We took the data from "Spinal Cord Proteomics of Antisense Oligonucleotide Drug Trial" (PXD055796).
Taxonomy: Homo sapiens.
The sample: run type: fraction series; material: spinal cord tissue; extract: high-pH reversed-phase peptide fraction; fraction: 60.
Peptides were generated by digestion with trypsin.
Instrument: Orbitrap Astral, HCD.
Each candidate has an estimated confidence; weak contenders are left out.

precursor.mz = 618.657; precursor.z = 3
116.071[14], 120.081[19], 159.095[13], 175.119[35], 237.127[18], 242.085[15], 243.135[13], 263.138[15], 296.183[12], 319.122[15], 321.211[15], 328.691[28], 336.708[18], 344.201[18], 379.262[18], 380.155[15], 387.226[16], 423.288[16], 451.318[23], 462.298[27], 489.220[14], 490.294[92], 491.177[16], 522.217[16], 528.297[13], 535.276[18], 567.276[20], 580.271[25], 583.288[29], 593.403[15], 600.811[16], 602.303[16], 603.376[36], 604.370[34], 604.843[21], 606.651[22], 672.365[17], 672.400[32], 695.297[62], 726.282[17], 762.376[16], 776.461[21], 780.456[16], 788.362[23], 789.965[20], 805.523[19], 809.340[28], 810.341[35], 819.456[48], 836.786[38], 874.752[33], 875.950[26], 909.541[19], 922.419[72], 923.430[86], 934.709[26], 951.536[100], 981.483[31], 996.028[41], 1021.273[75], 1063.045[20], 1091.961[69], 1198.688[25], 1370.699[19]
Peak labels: b2 490.294 | y7 922.419 | y5 695.297 | b5 819.456 | b3 603.376 | y1 175.119 | b4-H2O 672.400 | y6 809.340 | a2 462.298 | y4 580.271 | Imm-F 120.081
Peptide: (tmtpro)-GQLSELLNDFEER [confident]
Protein match: Capping protein-inhibiting regulator of actin dynamics (CRACD, Q6ZU35); Position in protein: 417-429; Protein's organism: Homo sapiens